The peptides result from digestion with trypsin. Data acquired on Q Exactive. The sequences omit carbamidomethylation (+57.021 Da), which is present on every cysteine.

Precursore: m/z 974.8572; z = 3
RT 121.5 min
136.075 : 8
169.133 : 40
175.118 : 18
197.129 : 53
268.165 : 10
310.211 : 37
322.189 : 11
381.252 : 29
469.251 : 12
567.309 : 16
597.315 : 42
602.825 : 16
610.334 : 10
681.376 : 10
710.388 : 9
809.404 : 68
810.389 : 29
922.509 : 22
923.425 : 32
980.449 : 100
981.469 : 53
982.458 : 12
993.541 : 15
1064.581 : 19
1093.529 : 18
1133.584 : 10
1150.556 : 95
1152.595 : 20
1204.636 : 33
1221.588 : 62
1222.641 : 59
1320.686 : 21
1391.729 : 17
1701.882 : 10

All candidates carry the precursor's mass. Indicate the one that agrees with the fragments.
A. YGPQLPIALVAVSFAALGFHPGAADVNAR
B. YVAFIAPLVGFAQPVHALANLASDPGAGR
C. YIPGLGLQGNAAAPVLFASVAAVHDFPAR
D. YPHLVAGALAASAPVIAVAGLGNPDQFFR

Answer: D, YPHLVAGALAASAPVIAVAGLGNPDQFFR.

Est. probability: 99%
Fragment matches:
* 175.118 = y1
* 322.189 = y2
* 469.251 = y3
* 597.315 = y4
* 809.404 = y6
* 923.425 = y7
* 980.449 = y8
* 1093.529 = y9
* 1150.556 = y10
* 1221.588 = y11
* 1320.686 = y12
* 1391.729 = y13
* 610.334 = b5
* 681.376 = b6
* 922.509 = b9
* 993.541 = b10
* 1064.581 = b11
* 1222.641 = b13
* 1133.584 = b12-H2O
* 567.309 = b12-H2O 2+
* 1204.636 = b13-H2O
* 602.825 = b13-H2O 2+
* 169.133 = int PV-CO
* 197.129 = int PV
* 268.165 = int APV
* 310.211 = int PVI
* 136.075 = imm Y